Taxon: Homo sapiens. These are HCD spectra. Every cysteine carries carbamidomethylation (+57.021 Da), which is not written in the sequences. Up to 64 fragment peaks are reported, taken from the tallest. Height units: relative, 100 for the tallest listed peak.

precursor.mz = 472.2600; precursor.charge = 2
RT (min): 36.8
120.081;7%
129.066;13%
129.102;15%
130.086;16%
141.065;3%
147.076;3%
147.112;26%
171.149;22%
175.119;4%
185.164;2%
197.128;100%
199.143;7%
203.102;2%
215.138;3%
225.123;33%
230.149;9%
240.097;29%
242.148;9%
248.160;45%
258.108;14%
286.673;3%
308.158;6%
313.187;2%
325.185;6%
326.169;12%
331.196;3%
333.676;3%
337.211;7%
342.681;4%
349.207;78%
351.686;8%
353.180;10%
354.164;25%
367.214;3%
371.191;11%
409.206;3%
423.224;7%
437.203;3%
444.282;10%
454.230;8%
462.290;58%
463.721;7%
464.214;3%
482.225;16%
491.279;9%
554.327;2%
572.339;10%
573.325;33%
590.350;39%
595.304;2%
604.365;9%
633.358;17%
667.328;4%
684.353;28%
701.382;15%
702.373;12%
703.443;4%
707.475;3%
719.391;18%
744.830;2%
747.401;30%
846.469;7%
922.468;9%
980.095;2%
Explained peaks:
- y1-H2O+, 129.102
- y1-NH3+, 130.086
- y1+, 147.112
- a2+, 197.128
- int TT, 203.102
- int LT, 215.138
- b2+, 225.123
- y2-H2O+, 230.149
- int EQ-H2O, 240.097
- int QL, 242.148
- y2+, 248.160
- int EQ, 258.108
- y5-H2O++, 286.673
- a3+, 326.169
- y3-H2O+, 331.196
- y3+, 349.207
- y6-NH3++, 351.686
- int LEQ-H2O, 353.180
- b3+, 354.164
- int LEQ, 371.191
- y4-H2O+, 444.282
- a4+, 454.230
- y4+, 462.290
- b4-H2O+, 464.214
- b4+, 482.225
- y5-H2O+, 572.339
- y5-NH3+, 573.325
- y5+, 590.350
- b5+, 595.304
- y6-H2O+, 701.382
- y6+, 719.391
Possible peptides:
  [Gln->pyro-Glu]-QLEQLTTK | probable, 90%
Mods: cyclisation to pyroglutamate on the N-terminus
Chemical formula: C41H70N10O15
Calculated monoisotopic mass: 942.5022 Da
Precursor error: +3.4 ppm
Explained intensity: 73%
Protein: Retinaldehyde-binding protein 1 (RLBP1, P12271)
Residues: 21-28
Protein's organism: Homo sapiens
Observed mass: 942.505 Da
Order not shown by the fragments: Q1-L2